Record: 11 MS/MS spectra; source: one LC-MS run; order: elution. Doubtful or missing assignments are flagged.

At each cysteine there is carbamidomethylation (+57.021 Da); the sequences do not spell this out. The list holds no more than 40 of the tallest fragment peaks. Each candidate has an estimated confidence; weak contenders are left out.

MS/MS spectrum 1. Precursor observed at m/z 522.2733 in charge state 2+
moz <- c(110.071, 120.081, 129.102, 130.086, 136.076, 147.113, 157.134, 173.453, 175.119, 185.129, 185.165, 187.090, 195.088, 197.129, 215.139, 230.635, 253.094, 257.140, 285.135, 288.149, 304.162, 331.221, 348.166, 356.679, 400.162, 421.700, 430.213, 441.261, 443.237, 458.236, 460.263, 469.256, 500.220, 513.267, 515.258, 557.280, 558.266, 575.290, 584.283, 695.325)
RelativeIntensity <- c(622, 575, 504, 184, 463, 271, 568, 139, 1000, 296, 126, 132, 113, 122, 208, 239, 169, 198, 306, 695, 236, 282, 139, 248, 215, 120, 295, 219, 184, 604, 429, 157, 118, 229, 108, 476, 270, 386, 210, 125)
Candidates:
1. AIFHN[Deamidated]ERR - 99%
Modified residues: deamidation on N5; Elemental formula: C45H70N16O13; Calculated mass: 1042.5308 Da
Peak annotations: y1+ = 175.119; y2+ = 331.221; y3+ = 460.263; y4+ = 575.290; y4++ = 288.149; y5++ = 356.679; y6++ = 430.213; b2+ = 185.129; b4+ = 469.256; b5+ = 584.283; y3-NH3+ = 443.237; y4-H2O+ = 557.280; y4-NH3+ = 558.266; y6-NH3++ = 421.700; b6-H2O++ = 348.166; a2+ = 157.134; a4+ = 441.261; precursor-H2O++ = 513.267; int HN[Deamidated] = 253.094; int FH-CO = 257.140; int FH = 285.135; int FHN[Deamidated] = 400.162; immonium H = 110.071; immonium F = 120.081

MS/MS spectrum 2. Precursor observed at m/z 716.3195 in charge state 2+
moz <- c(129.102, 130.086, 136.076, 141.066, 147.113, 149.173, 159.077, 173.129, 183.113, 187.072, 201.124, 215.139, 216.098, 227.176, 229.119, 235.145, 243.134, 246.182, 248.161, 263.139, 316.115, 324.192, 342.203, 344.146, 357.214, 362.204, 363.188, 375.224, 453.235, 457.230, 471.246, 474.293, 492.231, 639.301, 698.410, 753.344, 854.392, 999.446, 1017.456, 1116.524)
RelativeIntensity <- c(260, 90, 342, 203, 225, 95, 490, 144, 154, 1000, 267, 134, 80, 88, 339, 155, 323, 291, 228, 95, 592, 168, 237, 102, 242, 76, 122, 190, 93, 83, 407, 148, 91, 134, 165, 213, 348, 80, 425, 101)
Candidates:
1. GEEVYTNFEN[Deamidated]TK - 98%
Modified residues: deamidation on N10; Elemental formula: C62H90N14O25; Calculated mass: 1430.6202 Da
Peak annotations: y1+ = 147.113; y2+ = 248.161; y3+ = 363.188; y4+ = 492.231; y5+ = 639.301; y6+ = 753.344; y7+ = 854.392; y8+ = 1017.456; y9+ = 1116.524; b2+ = 187.072; b3+ = 316.115; y1-H2O+ = 129.102; y1-NH3+ = 130.086; y8-H2O+ = 999.446; a2+ = 159.077; int EV-CO = 201.124; int TN = 216.098; int EV = 229.119; int VY-CO = 235.145; int VY = 263.139; immonium Y = 136.076

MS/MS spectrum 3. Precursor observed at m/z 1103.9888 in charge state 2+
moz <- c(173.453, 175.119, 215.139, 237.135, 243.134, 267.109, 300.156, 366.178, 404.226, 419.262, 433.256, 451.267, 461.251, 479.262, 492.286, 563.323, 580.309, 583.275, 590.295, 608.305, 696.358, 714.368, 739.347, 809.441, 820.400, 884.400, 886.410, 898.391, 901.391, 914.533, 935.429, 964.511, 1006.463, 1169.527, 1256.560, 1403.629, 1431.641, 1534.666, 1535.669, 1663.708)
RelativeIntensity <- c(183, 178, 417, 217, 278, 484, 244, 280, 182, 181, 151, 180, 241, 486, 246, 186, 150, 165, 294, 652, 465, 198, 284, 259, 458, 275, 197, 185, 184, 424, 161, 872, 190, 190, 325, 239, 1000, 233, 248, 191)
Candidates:
1. EIVHEMFSYADGCTM[Oxidation]SGKK isolated at M+1 - 90%
Modified residues: oxidation on M15; Elemental formula: C93H144N24O32S3; Calculated mass: 2204.9541 Da
Peak annotations: y4+ = 419.262; y8+ = 884.400; b2+ = 243.134; b4+ = 479.262; b5+ = 608.305; b6+ = 739.347; b7+ = 886.410; y8-CH4SO+ = 820.400; y9-CH4SO+ = 935.429; y10-CH4SO+ = 1006.463; y11-CH4SO+ = 1169.527; y12-CH4SO+ = 1256.560; y13-CH4SO+ = 1403.629; y14-CH4SO+ = 1534.666; y15-CH4SO+ = 1663.708; b4-H2O+ = 461.251; b5-H2O+ = 590.295; a2+ = 215.139; a4+ = 451.267; a5+ = 580.309; int VHE = 366.178; y14-CH4SO+ isotope = 1535.669

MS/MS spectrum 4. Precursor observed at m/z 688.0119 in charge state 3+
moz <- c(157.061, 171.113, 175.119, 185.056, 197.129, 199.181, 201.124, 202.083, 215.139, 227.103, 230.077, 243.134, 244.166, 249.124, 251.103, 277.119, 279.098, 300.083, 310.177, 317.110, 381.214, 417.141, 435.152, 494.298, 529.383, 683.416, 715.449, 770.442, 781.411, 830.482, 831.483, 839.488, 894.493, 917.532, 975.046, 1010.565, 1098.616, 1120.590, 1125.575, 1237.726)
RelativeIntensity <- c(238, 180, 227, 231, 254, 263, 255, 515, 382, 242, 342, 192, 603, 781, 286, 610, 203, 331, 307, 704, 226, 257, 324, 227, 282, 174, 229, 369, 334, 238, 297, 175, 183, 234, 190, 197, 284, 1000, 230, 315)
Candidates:
1. SNDYFSVKPEIGTELAYK isolated at M+1 - 90%
Modified residues: none; Elemental formula: C94H141N21O31; Calculated mass: 2060.0102 Da
Peak annotations: y2+ = 310.177; y3+ = 381.214; y4+ = 494.298; y7+ = 781.411; y8+ = 894.493; y10+ = 1120.590; b2+ = 202.083; b3+ = 317.110; b2-NH3+ = 185.056; b3-NH3+ = 300.083

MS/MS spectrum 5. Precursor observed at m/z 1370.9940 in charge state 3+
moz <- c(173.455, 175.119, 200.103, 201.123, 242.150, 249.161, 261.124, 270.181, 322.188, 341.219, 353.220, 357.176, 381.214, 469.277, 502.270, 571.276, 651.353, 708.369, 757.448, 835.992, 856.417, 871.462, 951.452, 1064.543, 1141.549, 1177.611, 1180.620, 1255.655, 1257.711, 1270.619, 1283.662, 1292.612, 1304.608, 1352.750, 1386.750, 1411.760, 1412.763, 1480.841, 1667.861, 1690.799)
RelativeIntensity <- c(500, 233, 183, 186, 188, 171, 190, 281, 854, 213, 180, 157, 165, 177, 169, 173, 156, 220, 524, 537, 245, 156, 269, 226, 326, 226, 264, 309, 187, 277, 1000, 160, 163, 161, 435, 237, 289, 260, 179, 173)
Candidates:
1. VGLAQVEENSDGGISAGHVEPNSHQYQELINEGTIDFR isolated at M+1 - 55%
2. VGLAQVEENSDGGISAGHVEPN[Deamidated]SHQYQELINEGTIDFR - 25%
Deamidation and a 13C precursor both add about 1 Da.
Peak annotations, assuming the first: y1+ = 175.119; y2+ = 322.188; y5+ = 651.353; y6+ = 708.369; y8+ = 951.452; y9+ = 1064.543; y10+ = 1177.611; b3+ = 270.181; b4+ = 341.219; b5+ = 469.277; int GLA = 242.150; int QVE = 357.176

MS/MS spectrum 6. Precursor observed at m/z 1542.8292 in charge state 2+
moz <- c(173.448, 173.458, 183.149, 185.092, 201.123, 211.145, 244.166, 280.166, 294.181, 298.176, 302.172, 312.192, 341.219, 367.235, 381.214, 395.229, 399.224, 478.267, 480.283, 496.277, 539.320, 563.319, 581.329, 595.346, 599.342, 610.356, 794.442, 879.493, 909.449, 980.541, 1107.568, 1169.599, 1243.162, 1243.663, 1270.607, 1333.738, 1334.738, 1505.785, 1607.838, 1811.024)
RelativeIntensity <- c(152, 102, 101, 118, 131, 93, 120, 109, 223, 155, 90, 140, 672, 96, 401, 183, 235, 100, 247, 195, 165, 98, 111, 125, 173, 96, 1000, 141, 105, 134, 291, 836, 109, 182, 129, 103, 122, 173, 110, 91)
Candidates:
1. SPITVTPPSITVNAVTPLSTPTDPSAPTPPK isolated at M+1 - 80%
2. SPITVTPPSITVN[Deamidated]AVTPLSTPTDPSAPTPPK - 5%
Deamidation and a 13C precursor both add about 1 Da.
Peak annotations, assuming the first: y2+ = 244.166; y3+ = 341.219; y5+ = 539.320; y6+ = 610.356; y8+ = 794.442; y11+ = 1107.568; y15+ = 1505.785; y25++ = 1243.162; b2+ = 185.092; b3+ = 298.176; b4+ = 399.224; b6+ = 599.342; b3-H2O+ = 280.166; b4-H2O+ = 381.214; b5-H2O+ = 480.283; b6-H2O+ = 581.329; int PI-CO = 183.149; int TV = 201.123; int PI = 211.145; int PIT-H2O = 294.181; int TVT = 302.172; int PIT = 312.192; int VTPP = 395.229; int PPSIT = 496.277; int PPSITV = 595.346; y25++ isotope = 1243.663

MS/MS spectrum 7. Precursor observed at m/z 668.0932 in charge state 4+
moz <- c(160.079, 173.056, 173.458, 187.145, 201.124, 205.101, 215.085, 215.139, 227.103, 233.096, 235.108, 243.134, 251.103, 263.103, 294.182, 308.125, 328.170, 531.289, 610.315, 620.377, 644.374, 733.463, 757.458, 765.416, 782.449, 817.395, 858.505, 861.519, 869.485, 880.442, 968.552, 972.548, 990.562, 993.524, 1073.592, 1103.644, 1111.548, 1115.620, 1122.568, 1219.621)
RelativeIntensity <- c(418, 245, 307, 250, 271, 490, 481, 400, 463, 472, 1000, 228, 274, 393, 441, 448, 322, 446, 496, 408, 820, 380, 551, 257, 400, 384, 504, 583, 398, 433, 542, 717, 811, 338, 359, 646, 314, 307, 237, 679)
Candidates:
1. GN[Deamidated]YSVGLRDQLVFPEIDFDKVEK - 85%
Modified residues: deamidation on N2; Elemental formula: C121H185N29O39; Calculated mass: 2668.3384 Da
Peak annotations: y6+ = 765.416; y7+ = 880.442; y8+ = 993.524; y9+ = 1122.568; y10+ = 1219.621; y10++ = 610.315; b2+ = 173.056; a3+ = 308.125

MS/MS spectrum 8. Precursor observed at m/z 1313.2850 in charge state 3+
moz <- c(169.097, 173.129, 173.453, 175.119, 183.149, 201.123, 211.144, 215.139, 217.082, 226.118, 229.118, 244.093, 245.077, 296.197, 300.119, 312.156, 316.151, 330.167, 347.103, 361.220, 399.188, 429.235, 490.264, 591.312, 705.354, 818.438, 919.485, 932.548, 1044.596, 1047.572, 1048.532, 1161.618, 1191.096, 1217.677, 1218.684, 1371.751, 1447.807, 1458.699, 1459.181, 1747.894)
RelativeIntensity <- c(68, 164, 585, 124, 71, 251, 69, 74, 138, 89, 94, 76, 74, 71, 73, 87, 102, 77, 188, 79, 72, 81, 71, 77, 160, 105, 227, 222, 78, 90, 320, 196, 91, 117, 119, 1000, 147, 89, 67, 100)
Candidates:
1. LSIDTTDEFYENENNFFDENKPIIETLNTEVSR isolated at M+1 - 30%
2. LSIDTTDEFYENENN[Deamidated]FFDENKPIIETLNTEVSR - 15%
3. LSIDTTDEFYENEN[Deamidated]NFFDENKPIIETLNTEVSR - 15%
4. LSIDTTDEFYENENNFFDEN[Deamidated]KPIIETLNTEVSR - 15%
Peak annotations, assuming the first: y1+ = 175.119; y3+ = 361.220; y4+ = 490.264; y5+ = 591.312; y6+ = 705.354; y7+ = 818.438; y8+ = 919.485; y9+ = 1048.532; y10+ = 1161.618; y12+ = 1371.751; b2+ = 201.123; b4+ = 429.235; b3-H2O+ = 296.197; a2+ = 173.129; int PI-CO = 183.149; int PI = 211.144; int TL = 215.139; int DT = 217.082; int ID = 229.118; int EN = 244.093; int DE = 245.077; int IDT-H2O = 312.156; int SID = 316.151; int IDT = 330.167

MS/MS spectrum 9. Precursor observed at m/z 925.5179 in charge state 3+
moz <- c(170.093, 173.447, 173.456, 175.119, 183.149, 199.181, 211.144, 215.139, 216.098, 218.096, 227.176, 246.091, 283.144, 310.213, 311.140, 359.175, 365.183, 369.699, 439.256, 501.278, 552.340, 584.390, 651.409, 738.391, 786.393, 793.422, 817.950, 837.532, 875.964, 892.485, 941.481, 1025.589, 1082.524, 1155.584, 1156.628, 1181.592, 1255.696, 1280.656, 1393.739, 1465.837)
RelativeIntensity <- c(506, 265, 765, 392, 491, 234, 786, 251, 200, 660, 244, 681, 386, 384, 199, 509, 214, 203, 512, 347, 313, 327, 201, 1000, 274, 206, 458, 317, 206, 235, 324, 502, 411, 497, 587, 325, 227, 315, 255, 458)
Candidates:
1. PLVEIVATGTGGVDPLVMGMGPVPAIRK - 90%
Modified residues: none; Elemental formula: C124H212N32O35S2; Calculated mass: 2773.5234 Da
Peak annotations: y5+ = 584.390; y8+ = 837.532; y10+ = 1025.589; y11+ = 1156.628; y12+ = 1255.696; y14+ = 1465.837; b2+ = 211.144; b3+ = 310.213; b4+ = 439.256; b5+ = 552.340; b6+ = 651.409; a2+ = 183.149; int GTG = 216.098; int GMG = 246.091

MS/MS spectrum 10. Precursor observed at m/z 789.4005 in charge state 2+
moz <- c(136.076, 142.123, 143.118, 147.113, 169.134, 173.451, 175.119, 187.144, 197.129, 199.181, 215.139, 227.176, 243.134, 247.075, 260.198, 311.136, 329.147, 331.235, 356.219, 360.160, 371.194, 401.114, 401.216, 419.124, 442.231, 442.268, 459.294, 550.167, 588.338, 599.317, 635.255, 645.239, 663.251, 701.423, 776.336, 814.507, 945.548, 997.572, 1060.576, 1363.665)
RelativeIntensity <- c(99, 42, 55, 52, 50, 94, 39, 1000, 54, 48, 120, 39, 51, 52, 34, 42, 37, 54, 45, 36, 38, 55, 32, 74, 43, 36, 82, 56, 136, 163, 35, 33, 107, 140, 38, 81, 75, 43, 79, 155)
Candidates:
1. TIN[Deamidated]GMDMLIEQALK - 90%
Modified residues: deamidation on N3; Elemental formula: C67H116N16O23S2; Calculated mass: 1576.7841 Da
Peak annotations: y1+ = 147.113; y2+ = 260.198; y3+ = 331.235; y4+ = 459.294; y5+ = 588.338; y6+ = 701.423; y7+ = 814.507; y8+ = 945.548; y9+ = 1060.576; y12+ = 1363.665; b2+ = 215.139; y4-NH3+ = 442.268; b2-H2O+ = 197.129; a2+ = 187.144; int LI-CO = 199.181; int LI = 227.176; int IE = 243.134; int MD = 247.075; int EQA-H2O = 311.136; int EQA = 329.147; int LIE = 356.219; int DML = 360.160; int IEQ = 371.194; int N[Deamidated]GMD = 419.124; int IEQA = 442.231

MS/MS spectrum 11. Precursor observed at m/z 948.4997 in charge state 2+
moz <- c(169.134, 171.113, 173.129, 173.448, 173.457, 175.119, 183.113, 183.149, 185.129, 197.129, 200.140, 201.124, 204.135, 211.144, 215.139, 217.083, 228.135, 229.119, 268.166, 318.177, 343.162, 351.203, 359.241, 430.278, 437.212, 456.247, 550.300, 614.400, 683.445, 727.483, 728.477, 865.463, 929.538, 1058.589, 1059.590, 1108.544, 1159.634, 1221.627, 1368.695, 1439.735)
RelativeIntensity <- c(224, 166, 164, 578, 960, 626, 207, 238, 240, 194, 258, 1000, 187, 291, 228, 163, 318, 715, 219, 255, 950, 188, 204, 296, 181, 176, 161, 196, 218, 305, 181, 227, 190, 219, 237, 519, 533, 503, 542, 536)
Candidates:
1. DINIAFINELAMIFDR isolated at M+1 - 90%
Modified residues: none; Elemental formula: C86H135N21O25S; Calculated mass: 1893.9659 Da
Peak annotations: y1+ = 175.119; y3+ = 437.212; y4+ = 550.300; y7+ = 865.463; y9+ = 1108.544; y10+ = 1221.627; y11+ = 1368.695; y12+ = 1439.735; b2+ = 229.119; b3+ = 343.162; b4+ = 456.247; a2+ = 201.124; int IA = 185.129; int IN-CO = 200.140; int IN = 228.135

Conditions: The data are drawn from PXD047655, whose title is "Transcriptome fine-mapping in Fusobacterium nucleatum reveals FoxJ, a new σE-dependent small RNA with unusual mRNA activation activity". Biological source: Fusobacterium nucleatum subsp. nucleatum ATCC 23726. Conditions of this sample: strain: ATCC 23726; material: cells; genome: NZ_CP028109.1. The protease used was trypsin. The measurements used Orbitrap Fusion as the mass spectrometer and HCD for fragmentation.